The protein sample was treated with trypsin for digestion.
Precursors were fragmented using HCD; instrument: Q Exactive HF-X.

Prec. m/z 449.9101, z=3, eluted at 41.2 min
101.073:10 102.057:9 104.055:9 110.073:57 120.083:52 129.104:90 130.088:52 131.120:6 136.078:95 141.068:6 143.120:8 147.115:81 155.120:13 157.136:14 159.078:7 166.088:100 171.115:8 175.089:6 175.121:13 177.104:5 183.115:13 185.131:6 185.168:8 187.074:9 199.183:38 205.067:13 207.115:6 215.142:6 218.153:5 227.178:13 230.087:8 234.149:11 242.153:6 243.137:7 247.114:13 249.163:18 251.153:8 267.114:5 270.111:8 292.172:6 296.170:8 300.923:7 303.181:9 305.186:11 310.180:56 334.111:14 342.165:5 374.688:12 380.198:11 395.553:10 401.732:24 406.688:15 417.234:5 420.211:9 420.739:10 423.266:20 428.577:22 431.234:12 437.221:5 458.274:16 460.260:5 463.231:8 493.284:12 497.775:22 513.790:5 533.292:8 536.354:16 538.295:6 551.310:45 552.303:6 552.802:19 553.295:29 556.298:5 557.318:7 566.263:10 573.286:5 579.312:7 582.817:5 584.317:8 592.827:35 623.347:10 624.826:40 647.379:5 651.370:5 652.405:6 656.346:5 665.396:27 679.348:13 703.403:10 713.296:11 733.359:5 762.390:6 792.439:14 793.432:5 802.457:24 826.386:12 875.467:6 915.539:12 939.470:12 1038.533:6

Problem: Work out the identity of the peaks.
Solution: 102.057 [Imm-E], 104.055 [Imm-M], 110.073 [Imm-H], 129.104 [y1-H2O+], 130.088 [y1-NH3+], 136.078 [Imm-Y], 147.115 [y1+], 183.115 [b2-CH4SO+], 247.114 [b2+], 310.180 [y2+], 334.111 [int M(+15.99)GE], 342.165 [b6++], 380.198 [int ELH], 401.732 [y6++], 406.688 [b7++], 423.266 [y3+], 428.577 [parent-CH4SO+++], 437.221 [int GELH], 458.274 [y7++], 463.231 [b8++], 493.284 [int LHEI], 513.790 [y8-H2O++], 536.354 [y4+], 551.310 [y9++], 592.827 [y10-CH4SO++], 624.826 [y10++], 647.379 [y5-H2O+], 665.396 [y5+], 802.457 [y6+], 915.539 [y7+], 1038.533 [b9+]

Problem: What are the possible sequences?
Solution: VM(+15.99)GELHEILYK
ID confidence: 99%

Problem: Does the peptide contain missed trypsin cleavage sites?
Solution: None.

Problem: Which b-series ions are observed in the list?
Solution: b2, b6, b7, b8 and b9.

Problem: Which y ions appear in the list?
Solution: y1, y2, y3, y4, y5, y6, y7, y9 and y10.

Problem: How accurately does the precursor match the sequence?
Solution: Theoretical m/z 449.9041; mass error +13.4 ppm.